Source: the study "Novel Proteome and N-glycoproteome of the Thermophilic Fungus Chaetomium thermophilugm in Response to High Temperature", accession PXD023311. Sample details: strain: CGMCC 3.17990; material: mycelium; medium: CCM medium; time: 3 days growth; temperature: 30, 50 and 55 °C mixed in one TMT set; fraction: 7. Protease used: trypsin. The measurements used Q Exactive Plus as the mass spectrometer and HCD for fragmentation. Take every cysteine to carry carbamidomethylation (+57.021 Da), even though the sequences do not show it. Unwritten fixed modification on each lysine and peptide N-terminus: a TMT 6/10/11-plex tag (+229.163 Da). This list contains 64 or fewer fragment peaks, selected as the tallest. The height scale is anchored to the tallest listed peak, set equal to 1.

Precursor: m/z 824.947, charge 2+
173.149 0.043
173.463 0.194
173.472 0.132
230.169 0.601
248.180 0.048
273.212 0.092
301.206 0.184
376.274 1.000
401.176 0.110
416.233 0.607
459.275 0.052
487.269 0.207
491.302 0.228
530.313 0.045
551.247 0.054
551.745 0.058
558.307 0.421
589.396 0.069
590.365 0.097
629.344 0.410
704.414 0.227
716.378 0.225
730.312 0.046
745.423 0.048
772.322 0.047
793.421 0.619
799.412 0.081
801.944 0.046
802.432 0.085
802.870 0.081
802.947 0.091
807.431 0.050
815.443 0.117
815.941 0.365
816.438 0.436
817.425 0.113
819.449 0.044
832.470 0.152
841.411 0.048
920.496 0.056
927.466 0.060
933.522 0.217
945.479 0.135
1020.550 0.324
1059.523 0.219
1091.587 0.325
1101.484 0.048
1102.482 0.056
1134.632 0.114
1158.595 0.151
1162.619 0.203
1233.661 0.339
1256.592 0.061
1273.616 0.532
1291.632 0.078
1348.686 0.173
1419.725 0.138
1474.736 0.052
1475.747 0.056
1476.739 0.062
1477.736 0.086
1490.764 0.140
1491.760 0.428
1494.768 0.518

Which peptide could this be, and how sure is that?
#1 ADAAASTQNVDK	very high

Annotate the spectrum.
376.274 → y1
416.233 → b2
230.169 → intact tag
1273.616 → b11
816.438 → precursor-NH3^2+
558.307 → b4
629.344 → b5
815.941 → precursor-H2O^2+
1233.661 → y10
1091.587 → y8
1020.550 → y7
491.302 → y2
704.414 → y4
716.378 → b6
1059.523 → b9
933.522 → y6
487.269 → b3
1162.619 → y9
301.206 → b1
1348.686 → y11
832.470 → y5
1158.595 → b10
945.479 → b8
815.443 → y5-NH3
817.425 → b7
590.365 → y3
273.212 → a1
799.412 → b7-H2O
1256.592 → b11-NH3
927.466 → b8-H2O
459.275 → a3
530.313 → a4

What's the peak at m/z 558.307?
m/z 558.307 represents b4, namely the first 4 residues (ADAA), charge 1+.

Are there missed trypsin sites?
There are none.